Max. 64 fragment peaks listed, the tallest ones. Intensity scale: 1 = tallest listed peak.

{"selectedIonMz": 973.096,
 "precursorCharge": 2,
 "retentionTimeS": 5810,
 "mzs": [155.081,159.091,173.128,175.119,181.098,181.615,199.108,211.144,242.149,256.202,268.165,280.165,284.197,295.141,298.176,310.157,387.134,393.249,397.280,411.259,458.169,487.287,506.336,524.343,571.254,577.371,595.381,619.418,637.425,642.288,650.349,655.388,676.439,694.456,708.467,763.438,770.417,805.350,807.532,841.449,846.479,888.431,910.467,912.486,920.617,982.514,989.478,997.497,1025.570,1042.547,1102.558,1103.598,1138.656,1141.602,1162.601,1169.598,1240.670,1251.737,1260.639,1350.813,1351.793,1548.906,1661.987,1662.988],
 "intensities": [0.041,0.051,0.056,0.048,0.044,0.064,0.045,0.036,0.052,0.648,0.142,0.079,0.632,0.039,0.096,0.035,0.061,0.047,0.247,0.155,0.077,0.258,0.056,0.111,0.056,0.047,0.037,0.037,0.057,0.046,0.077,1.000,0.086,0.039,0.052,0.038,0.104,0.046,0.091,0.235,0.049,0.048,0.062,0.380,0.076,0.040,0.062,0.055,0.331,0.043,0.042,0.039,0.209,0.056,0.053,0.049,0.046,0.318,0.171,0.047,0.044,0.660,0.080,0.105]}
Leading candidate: [+57.0215]-LLLPTVLLLAADPVANVR
Reliability: leaning
Precursor neutral mass: 1944.177 Da
Fragment matches:
y1	175.119
internal PT-18	181.098
internal PT	199.108
internal LP	211.144
a2	256.202
internal PVA	268.165
internal PTV-18	280.165
b2	284.197
internal PTV	298.176
b3	397.280
internal LPTV	411.259
internal PTVLL	524.343
b5-18	577.371
b5	595.381
internal PTVLLL	637.425
y6	655.388
b6-18	676.439
y7	770.417
b7	807.532
y8	841.449
y9	912.486
b8	920.617
y10	1025.570
y11	1138.656
y12	1251.737
y13	1350.813
y15	1548.906
y16	1661.987
y16 isotope	1662.988

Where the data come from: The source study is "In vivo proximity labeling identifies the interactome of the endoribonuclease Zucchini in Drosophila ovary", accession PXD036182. Organism of origin: Drosophila melanogaster. Sample conditions: material: ovary; genotype: transgenic Zucchini-TurboID; treatment: bait: Zucchini-TurboID; extract: streptavidin-enriched biotinylated peptides. Proteins were proteolysed with trypsin. Precursors were fragmented using HCD; instrument: Orbitrap Eclipse.